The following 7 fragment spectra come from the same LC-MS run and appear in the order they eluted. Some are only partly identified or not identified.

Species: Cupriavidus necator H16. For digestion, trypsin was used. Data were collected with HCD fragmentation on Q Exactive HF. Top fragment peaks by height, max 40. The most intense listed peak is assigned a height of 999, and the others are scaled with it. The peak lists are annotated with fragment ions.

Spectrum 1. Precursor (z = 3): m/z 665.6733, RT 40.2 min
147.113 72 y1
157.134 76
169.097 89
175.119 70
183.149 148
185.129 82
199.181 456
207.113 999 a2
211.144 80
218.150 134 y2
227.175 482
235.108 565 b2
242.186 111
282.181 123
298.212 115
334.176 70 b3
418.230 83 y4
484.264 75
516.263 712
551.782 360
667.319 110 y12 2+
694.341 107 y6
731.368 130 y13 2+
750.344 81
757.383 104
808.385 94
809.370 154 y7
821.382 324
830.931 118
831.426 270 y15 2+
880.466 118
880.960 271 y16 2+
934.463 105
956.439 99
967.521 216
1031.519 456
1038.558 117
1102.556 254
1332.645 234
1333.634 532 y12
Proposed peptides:
1. AYVSLKPGQEIN[Deamidated]FEAEAK - probable
Formula: C90H139N21O30
Backbone bonds with an ion: 9 of 17
Species: Cupriavidus necator

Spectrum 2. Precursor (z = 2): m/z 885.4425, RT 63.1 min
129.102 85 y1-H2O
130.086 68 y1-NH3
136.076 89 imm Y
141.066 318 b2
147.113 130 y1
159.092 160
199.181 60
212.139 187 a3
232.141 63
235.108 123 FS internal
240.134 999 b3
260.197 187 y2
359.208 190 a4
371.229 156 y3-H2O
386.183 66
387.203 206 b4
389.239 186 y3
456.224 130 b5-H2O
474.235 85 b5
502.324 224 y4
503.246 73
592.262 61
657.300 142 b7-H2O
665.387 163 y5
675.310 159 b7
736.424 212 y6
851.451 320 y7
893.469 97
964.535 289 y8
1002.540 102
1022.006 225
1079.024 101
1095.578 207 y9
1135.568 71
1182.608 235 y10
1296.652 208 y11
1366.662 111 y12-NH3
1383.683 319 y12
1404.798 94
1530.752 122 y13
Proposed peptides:
1. [Delta:H(2)C(2)]-GGVFSNSMIDAYIELK - probable
Backbone bonds with an ion: 14 of 15
Species: Cupriavidus necator

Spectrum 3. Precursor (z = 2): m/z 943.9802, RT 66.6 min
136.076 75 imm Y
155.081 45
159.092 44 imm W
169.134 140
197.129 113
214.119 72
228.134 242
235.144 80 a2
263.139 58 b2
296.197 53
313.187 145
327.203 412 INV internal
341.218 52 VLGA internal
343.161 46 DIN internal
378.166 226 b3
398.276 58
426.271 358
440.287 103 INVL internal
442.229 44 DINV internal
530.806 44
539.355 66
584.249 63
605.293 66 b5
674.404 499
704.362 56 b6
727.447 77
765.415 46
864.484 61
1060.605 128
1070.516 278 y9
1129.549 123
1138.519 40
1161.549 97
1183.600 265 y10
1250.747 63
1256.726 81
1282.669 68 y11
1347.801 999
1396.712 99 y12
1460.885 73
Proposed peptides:
1. VYDINVLGAW[Dioxidation]LTEAYK - outside chance

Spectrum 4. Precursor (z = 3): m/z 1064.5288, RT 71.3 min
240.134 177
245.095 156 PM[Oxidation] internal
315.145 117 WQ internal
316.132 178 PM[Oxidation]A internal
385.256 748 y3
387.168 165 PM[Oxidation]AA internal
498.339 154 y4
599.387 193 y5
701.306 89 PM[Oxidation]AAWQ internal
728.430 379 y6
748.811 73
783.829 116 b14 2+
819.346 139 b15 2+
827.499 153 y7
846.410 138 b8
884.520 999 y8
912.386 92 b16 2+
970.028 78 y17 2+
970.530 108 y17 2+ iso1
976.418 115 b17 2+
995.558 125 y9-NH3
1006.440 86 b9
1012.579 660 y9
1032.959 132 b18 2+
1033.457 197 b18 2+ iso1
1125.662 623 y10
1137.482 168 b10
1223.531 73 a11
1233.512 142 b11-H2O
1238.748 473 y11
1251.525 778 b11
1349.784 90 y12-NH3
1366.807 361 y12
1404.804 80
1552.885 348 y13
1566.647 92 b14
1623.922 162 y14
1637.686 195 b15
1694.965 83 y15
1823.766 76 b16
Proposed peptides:
1. EGLRDFGAC[Carbamidomethyl]MNPM[Oxidation]AAWQLLQGVETLPLR isolated at M+2 - secure
Formula: C139H221N39O41S3
Backbone bonds with an ion: 17 of 27
Species: Cupriavidus necator

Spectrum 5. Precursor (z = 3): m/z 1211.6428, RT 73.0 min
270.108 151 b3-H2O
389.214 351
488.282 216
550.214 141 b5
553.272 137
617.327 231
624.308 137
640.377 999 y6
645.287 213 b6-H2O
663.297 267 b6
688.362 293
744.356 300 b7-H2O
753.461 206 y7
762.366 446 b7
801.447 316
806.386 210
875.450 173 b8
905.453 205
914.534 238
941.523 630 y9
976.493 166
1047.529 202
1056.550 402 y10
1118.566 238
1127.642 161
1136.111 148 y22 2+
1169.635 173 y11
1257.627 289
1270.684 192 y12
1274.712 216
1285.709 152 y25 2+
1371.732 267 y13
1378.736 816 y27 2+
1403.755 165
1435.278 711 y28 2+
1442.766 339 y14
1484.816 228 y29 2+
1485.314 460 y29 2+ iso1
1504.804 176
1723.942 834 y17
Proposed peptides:
1. GTEFDLVIGESLVNFTGKPAIATTIN[Deamidated]GMLPGPTLR isolated at M+2 - probable
Formula: C163H264N40O51S
Backbone bonds with an ion: 15 of 34
Species: Cupriavidus necator

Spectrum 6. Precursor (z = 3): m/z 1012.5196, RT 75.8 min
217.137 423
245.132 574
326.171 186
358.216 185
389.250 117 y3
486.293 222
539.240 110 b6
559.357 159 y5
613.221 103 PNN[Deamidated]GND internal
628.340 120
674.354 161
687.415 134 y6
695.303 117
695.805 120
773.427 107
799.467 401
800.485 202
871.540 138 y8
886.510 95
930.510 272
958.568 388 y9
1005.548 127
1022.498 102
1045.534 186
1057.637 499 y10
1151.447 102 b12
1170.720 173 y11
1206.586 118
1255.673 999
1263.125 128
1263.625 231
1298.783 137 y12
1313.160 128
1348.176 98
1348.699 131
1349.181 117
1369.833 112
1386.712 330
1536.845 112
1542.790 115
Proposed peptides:
1. GAHAAMPNN[Deamidated]GNDPVFTAAQIVSALQGIITR - uncertain
2. GAHAAMPNNGN[Deamidated]DPVFTAAQIVSALQGIITR - outside chance
3. GAHAAMPN[Deamidated]NGNDPVFTAAQIVSALQGIITR - outside chance
Species: Cupriavidus necator

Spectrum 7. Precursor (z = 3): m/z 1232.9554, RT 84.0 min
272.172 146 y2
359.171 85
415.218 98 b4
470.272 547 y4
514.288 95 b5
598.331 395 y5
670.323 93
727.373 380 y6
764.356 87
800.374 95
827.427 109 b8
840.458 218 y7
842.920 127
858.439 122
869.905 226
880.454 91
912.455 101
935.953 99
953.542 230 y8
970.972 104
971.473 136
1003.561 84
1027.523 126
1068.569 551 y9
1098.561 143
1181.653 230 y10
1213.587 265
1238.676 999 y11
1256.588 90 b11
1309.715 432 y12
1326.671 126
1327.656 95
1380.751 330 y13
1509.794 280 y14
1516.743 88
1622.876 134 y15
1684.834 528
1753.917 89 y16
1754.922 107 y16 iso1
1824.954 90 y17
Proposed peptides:
1. VTVDVNQAWNEAEAATGIAMLEAAGIDLIEQPTPR isolated at M+3 - secure
Formula: C160H257N43O55S
Backbone bonds with an ion: 19 of 34
Species: Cupriavidus necator